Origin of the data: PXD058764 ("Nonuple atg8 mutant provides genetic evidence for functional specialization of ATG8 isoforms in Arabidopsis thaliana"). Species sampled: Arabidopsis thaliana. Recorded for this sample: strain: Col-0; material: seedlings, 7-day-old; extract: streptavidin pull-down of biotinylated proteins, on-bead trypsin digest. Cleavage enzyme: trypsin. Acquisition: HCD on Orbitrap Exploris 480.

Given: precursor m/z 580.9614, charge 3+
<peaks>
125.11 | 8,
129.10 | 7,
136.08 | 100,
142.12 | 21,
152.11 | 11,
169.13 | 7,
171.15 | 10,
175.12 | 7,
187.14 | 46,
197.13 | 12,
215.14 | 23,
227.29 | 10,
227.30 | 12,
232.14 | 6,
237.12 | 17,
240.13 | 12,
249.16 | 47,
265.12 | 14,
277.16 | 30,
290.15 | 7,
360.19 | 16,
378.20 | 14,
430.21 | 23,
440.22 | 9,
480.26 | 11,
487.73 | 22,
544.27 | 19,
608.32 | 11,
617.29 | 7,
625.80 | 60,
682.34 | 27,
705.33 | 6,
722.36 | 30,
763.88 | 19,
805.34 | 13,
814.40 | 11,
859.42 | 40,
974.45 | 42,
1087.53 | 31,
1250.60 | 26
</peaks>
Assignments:
175.12	y1 +R
232.14	y2 +G
480.26	y4 +FT
722.36	y6 +NQ
859.42	y7 +H
430.21	y7 2+
974.45	y8 +D
487.73	y8 2+
1087.53	y9 +L
544.27	y9 2+
1250.60	y10 +Y
625.80	y10 2+
682.34	y11 2+ +L
763.88	y12 2+ +Y
814.40	y13 2+ +T
215.14	b2 +LT
378.20	b3 +Y
705.33	y6-NH3
617.29	y10-NH3 2+
197.13	b2-H2O
360.19	b3-H2O
187.14	a2
237.12	int. TY-CO
249.16	int. YL-CO
265.12	int. TY
277.16	int. YL
440.22	int. YLY
136.08	Imm-Y
Plausible peptides:
  LTYLYLDHNQFTGR [0.99]
Modified residues: none
Theoretical neutral mass: 1739.8631 Da
Intensity explained: 85%
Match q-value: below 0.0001
Neutral mass: 1739.862 Da